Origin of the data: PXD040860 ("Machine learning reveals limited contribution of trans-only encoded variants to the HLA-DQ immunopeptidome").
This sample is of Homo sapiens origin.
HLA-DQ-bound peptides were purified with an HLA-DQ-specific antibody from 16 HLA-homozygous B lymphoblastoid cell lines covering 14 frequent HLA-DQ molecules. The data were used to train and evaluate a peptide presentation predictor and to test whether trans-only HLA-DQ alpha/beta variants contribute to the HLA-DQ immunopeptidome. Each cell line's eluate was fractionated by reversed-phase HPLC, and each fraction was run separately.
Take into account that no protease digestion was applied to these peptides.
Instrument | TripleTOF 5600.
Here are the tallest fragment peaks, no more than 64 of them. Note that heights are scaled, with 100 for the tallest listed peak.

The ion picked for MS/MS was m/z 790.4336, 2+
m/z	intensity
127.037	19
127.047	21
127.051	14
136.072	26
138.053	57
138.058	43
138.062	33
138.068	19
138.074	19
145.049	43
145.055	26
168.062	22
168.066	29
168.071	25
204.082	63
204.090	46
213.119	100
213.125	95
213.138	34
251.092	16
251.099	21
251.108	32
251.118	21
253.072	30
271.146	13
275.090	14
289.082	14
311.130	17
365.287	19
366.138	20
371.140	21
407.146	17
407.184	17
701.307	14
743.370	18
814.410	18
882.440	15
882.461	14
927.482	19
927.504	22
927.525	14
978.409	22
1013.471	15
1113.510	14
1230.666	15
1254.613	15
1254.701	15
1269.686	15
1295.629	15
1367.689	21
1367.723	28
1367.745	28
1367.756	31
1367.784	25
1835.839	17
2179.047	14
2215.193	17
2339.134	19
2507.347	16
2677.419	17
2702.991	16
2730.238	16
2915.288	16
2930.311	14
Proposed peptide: APPSYGQLIAQGAIPP
Match probability: 90%
Formula: C73H114N18O21
Precursor error: +7.6 ppm
Intensity explained: 12%
Backbone bonds with an ion: 5 of 15
Protein match: Low-density lipoprotein receptor-related protein 10 (LRP10, Q7Z4F1)
Taxon: Homo sapiens
Measured neutral mass: 1578.853 Da
Residues whose order the peaks leave open: A1-Q7, A10-A13
Annotation: 213.13 = y2, 701.31 = b7, 814.41 = b8, 927.50 = b9, 1254.61 = b13, 1367.72 = b14